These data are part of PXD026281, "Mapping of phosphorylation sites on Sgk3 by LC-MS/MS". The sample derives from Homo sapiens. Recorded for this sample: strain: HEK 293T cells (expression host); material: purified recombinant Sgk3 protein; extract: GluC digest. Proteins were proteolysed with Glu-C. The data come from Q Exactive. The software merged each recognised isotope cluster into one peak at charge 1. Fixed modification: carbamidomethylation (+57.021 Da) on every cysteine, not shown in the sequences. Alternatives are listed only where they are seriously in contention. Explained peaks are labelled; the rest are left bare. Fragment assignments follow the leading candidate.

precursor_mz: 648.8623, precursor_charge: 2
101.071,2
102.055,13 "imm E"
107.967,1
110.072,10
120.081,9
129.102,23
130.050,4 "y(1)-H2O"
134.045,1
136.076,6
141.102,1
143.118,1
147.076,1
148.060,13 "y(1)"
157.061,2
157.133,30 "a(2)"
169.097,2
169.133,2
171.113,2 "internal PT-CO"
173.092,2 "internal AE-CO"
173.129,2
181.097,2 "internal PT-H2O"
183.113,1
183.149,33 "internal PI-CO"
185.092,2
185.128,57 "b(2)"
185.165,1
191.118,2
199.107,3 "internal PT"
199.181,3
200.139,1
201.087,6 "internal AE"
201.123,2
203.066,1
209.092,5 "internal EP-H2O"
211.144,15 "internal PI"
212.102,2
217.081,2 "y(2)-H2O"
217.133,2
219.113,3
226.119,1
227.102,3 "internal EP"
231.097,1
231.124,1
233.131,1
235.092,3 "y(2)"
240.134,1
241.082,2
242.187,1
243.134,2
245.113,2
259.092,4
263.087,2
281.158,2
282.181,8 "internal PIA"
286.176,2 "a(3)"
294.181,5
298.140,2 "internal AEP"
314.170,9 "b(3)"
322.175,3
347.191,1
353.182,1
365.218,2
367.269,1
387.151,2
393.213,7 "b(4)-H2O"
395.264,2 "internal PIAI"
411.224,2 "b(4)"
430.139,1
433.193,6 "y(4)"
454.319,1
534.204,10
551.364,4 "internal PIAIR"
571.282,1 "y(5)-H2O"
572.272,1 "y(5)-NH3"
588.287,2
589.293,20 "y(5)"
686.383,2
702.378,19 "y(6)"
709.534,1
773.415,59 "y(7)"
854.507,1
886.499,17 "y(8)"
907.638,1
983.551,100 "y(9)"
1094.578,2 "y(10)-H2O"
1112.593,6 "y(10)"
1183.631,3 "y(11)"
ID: LAEPIAIRPTSE
Estimated probability: 99%
Modifications: none; Calculated mass: 1295.7085 Da; Mass error: +1.2 ppm; Share of listed intensity explained: 77%; Bond coverage: 10 of 11; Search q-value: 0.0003; Organism: Homo sapiens; Measured neutral mass: 1295.710 Da; Order not shown by the fragments: P9-T10